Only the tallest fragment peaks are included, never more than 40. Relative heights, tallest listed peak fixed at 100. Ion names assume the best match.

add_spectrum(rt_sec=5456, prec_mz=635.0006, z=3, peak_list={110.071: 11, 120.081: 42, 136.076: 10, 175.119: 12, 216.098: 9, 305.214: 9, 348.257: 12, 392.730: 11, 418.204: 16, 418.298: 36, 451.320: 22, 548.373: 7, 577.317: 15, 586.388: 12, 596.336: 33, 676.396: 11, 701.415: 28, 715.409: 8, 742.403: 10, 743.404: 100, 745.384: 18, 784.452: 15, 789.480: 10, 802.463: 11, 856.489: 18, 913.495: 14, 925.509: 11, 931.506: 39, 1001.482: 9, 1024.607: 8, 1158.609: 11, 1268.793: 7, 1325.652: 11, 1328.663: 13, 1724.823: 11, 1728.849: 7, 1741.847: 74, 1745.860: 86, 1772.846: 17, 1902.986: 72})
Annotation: none
Assignment: none found
Precursor neutral mass: 1901.980 Da

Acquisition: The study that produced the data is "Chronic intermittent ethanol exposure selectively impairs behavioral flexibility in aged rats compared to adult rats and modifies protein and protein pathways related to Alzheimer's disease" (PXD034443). In terms of species, the sample is from Rattus norvegicus. The sample: material: hippocampus; time: aged (70 weeks old at start); tmt mix: ethanol gavage and water gavage rats; fraction: 24. Proteins were digested with trypsin. Which instrument? Q Exactive HF.